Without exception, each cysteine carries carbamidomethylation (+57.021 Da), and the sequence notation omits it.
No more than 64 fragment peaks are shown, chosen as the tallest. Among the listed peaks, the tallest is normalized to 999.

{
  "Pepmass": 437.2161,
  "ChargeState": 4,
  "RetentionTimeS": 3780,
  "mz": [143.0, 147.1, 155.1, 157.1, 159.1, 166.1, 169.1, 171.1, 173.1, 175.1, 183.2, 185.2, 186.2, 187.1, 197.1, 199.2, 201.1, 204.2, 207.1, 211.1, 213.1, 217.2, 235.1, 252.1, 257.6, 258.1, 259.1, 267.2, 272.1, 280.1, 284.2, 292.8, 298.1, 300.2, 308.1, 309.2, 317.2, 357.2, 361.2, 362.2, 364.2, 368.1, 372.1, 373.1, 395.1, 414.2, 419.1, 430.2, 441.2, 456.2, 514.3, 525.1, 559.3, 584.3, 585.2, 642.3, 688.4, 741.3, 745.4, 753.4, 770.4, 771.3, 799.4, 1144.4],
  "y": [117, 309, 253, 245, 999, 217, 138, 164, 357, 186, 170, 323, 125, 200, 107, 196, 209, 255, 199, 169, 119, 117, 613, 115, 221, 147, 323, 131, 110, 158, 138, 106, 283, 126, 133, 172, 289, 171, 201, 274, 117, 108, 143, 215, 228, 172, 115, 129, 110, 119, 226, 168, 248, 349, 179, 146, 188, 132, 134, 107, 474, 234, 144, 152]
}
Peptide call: FPHCFSAEGEARPLK, very high, 99%
PTMs: only the fixed ones
Error: -0.1 ppm
From protein: RNA chaperone ProQ (proQ, Q8XCM4)
Location: 21-35
Organism: Escherichia coli
Neutral mass: 1744.835 Da
Residues whose order the peaks leave open: F1-E8, G9-E10, A11-R12, P13-L14
Fragment assignments:
ion	m/z
y7	770.4
y5	584.3
y1	147.1
y7 isotope	771.3
y7^3 or y4^2	257.6
y5 isotope	585.2
y3	357.2
a2	217.2
b3-H2O	364.2
y5^2	292.8

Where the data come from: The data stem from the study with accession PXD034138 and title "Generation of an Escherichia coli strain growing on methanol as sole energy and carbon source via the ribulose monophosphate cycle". The sample analysed here came from Escherichia coli. Experimental condition: material: cells. Cleaved with trypsin. The data come from Orbitrap Fusion Lumos. The fragment scans are low resolution (about ±0.5 m/z).